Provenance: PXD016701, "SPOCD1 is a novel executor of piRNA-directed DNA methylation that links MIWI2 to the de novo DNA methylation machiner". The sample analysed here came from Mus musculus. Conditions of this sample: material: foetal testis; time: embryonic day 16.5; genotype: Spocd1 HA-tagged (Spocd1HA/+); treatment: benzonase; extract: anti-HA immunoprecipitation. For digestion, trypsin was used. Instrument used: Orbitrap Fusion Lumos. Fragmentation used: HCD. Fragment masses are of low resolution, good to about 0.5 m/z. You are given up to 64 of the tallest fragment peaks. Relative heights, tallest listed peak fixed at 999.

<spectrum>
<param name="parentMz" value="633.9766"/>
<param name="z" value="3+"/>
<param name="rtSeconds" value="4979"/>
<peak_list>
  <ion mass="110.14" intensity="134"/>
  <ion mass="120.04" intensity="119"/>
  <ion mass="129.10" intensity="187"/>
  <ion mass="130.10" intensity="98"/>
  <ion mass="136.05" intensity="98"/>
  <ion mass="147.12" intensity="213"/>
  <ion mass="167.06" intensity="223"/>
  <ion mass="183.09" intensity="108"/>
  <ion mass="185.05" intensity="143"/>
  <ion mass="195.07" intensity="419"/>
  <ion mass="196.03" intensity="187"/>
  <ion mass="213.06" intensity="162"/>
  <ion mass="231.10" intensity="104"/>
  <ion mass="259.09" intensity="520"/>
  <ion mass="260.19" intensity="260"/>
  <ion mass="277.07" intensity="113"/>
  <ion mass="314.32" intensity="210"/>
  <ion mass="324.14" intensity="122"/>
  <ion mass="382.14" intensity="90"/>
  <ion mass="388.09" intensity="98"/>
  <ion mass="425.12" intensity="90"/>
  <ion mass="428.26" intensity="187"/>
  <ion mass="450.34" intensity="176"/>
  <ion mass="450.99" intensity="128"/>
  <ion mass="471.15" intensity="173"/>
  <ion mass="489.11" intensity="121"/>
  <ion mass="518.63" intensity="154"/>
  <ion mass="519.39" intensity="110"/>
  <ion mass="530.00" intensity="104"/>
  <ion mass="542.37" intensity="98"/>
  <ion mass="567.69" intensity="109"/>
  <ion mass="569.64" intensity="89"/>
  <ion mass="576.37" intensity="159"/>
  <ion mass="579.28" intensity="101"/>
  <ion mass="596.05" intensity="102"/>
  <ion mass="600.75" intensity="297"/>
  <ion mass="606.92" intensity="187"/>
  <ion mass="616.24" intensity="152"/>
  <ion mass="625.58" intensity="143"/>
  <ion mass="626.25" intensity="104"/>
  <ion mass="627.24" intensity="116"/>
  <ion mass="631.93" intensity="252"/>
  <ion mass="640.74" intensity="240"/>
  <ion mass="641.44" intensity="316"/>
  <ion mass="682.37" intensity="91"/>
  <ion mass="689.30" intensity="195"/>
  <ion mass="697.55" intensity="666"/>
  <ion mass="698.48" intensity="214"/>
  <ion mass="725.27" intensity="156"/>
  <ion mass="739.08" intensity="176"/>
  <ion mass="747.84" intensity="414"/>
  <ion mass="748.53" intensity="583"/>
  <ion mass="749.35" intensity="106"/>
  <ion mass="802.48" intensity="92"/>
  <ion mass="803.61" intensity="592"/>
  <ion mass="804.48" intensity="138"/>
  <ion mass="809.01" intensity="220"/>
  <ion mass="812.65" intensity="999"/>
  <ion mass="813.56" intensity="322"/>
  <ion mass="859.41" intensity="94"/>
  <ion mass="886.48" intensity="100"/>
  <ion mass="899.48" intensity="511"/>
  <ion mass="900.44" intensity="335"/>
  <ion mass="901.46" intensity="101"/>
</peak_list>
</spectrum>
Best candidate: EM(+15.99)ETLEDHPIFNPAIK
How sure: 0.99
Alternative assignments: none found
Mods: oxidation on M2
Molecular formula: C84H130N20O28S
Explained intensity: 43%
Cleavages seen: 12 of 15
Protein: ATP-dependent RNA helicase DHX29 (Dhx29, Q6PGC1)
Protein positions: 301-316
Precursor neutral mass: 1898.908 Da
Ions assigned:
  110.14 imm(H)
  120.04 imm(F)
  129.10 y1-H2O
  147.12 y1
  259.09 b2-H2O
  260.19 y2
  277.07 b2
  388.09 b3-H2O
  428.26 y4
  450.34 y8^2
  489.11 b4-H2O
  542.37 y5
  576.37 y10^2
  640.74 y11^2
  689.30 y6
  697.55 y12^2
  747.84 y13^2
  802.48 y7
  812.65 y14^2
  899.48 y8
  900.44 y8+i